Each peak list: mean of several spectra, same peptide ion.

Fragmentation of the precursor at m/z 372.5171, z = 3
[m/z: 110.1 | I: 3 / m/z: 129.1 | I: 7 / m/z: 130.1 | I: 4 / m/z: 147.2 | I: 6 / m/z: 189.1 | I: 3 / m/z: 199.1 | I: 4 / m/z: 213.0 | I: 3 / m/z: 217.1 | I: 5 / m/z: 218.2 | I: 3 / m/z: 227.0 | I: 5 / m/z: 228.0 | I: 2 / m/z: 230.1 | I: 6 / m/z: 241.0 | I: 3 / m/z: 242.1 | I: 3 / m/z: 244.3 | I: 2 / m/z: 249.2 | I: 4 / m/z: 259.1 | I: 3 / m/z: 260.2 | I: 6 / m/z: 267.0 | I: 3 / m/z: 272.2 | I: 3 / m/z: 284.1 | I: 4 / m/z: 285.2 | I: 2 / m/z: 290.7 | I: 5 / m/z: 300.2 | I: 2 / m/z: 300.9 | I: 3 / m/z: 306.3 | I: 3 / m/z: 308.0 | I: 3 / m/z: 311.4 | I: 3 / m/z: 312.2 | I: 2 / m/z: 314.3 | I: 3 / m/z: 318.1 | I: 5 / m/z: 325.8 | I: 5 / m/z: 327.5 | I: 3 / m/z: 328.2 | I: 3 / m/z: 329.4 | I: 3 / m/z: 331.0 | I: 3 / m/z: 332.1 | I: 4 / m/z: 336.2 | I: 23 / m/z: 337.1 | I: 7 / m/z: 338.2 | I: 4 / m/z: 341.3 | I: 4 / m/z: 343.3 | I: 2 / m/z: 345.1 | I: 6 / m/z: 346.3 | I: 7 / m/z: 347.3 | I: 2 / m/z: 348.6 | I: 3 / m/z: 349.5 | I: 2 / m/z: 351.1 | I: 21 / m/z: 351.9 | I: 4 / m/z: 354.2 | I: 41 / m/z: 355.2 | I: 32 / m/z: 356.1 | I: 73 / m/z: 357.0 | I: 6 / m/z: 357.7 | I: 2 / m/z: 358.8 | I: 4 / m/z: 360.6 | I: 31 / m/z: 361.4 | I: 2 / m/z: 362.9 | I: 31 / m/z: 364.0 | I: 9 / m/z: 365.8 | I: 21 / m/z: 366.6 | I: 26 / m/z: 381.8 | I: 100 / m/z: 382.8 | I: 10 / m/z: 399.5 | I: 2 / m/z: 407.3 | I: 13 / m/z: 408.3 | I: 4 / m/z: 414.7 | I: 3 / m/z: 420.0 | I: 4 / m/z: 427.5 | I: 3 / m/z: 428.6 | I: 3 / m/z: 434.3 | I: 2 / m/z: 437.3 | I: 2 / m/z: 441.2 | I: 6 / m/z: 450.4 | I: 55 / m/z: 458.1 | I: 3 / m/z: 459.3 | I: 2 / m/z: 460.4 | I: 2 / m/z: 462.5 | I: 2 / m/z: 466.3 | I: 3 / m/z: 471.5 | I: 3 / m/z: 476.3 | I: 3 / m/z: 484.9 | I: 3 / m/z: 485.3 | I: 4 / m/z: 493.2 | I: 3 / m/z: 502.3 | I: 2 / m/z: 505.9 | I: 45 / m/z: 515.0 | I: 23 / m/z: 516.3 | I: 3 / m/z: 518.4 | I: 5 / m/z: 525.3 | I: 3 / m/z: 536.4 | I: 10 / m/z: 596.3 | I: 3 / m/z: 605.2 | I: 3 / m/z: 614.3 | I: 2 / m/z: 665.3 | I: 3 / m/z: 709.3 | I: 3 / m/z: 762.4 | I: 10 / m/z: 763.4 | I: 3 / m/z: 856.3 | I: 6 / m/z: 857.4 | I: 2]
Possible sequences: {"SEHPEEFLK": 0.99}
Mods: none | Matched intensity: 45% | Backbone bonds with an ion: 8 of 8 | Protein: Enoyl-[acyl-carrier-protein] reductase, mitochondrial (etr1, Q10488) | Taxon: Schizosaccharomyces pombe | Residues the ladder does not order: none
Annotated peaks:
110.1  imm H
147.2  y1
189.1  a2
217.1  b2
260.2  y2
336.2  b3-H2O
354.2  b3
366.6  precursor-H2O^3+
381.8  y6^2+
407.3  y3
408.3  y3 iso1
450.4  y7^2+
505.9  y8-H2O^2+
515.0  y8^2+
536.4  y4
665.3  y5
709.3  b6
762.4  y6
763.4  y6 iso1
856.3  b7
857.4  b7 iso1

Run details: The sample analysed here came from Schizosaccharomyces pombe. The method of fragmentation was CID. Fragment masses are of low resolution, good to about 0.5 m/z.